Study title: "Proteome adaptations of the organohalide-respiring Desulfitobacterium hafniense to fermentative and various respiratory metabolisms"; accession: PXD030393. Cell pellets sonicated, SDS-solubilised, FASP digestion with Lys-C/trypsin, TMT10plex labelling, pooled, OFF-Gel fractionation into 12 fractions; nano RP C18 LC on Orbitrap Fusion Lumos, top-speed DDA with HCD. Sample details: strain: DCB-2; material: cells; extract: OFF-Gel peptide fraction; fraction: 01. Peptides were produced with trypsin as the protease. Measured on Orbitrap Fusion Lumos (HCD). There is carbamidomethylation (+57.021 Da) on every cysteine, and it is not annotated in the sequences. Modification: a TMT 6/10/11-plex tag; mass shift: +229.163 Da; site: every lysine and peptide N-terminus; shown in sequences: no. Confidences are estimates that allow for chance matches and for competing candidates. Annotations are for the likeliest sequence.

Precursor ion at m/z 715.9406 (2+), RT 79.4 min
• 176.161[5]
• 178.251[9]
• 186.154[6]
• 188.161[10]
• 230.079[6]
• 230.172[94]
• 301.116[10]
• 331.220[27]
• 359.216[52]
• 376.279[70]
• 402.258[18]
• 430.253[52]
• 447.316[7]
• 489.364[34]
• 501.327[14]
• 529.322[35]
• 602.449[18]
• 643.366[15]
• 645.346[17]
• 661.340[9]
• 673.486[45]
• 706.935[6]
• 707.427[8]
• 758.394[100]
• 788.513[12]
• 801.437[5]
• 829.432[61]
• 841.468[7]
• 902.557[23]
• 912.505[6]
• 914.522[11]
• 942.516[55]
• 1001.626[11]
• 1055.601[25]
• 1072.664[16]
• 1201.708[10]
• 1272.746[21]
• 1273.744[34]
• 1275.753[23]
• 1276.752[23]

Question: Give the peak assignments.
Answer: 758.394 is b_5 | 230.172 is tag ion | 376.279 is y_1 | 829.432 is b_6 | 942.516 is b_7 | 359.216 is b_1 | 430.253 is b_2 | 673.486 is y_4 | 529.322 is b_3 | 489.364 is y_2 | 331.220 is a_1 | 1055.601 is b_8 | 902.557 is y_6 | 602.449 is y_3 | 402.258 is a_2 | 1072.664 is y_8 | 643.366 is b_4 | 501.327 is a_3 | 788.513 is y_5 | 914.522 is a_7 | 1001.626 is y_7 | 301.116 is internal-NDA | 707.427 is parent-NH3++ | 230.079 is internal-ND | 706.935 is parent-H2O++ | 801.437 is a_6

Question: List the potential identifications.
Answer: EAVNDALIK
Reliability: 0.99

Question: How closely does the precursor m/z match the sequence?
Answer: Referenced to the computed m/z of 715.9346, the error is +8.4 ppm.